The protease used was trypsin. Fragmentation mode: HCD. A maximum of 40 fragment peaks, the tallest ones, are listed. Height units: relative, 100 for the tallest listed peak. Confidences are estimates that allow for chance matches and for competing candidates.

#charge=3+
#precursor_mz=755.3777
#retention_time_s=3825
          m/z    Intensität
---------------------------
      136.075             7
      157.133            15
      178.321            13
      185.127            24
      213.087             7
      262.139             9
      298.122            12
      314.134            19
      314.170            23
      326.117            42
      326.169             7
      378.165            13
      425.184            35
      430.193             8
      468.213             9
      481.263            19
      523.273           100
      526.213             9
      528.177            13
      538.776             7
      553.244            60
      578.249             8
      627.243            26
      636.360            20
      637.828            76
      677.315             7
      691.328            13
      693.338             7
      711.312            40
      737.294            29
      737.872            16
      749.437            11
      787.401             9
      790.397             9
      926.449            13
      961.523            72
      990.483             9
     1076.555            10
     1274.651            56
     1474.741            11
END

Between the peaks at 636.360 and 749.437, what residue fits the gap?
The gap comes to 113.077. The residue that fits is leucine or isoleucine (L/I), residue mass 113.084.

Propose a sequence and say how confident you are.
LAEVDYVAEPTDPDLLPGHGR
Match confidence: near certain, 99%

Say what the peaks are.
* 136.075 = imm. Y
* 157.133 = a(2)+
* 185.127 = b(2)+
* 213.087 = internal-DP
* 262.139 = y(5)++
* 314.134 = internal-PTD
* 314.170 = b(3)+
* 326.169 = internal-PDL
* 378.165 = internal-VDY
* 481.263 = y(9)++
* 523.273 = y(5)+
* 526.213 = internal-PTDPD
* 538.776 = y(10)++
* 636.360 = y(6)+
* 637.828 = y(12)++
* 691.328 = b(6)+
* 693.338 = y(13)-H2O++
* 737.872 = y(14)++
* 749.437 = y(7)+
* 787.401 = y(15)++
* 790.397 = b(7)+
* 926.449 = y(17)++
* 961.523 = y(9)+
* 990.483 = b(9)+
* 1076.555 = y(10)+
* 1274.651 = y(12)+
* 1474.741 = y(14)+

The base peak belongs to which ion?
m/z 523.273 = y(5)+; the last 5 residues (PGHGR), charge 1+.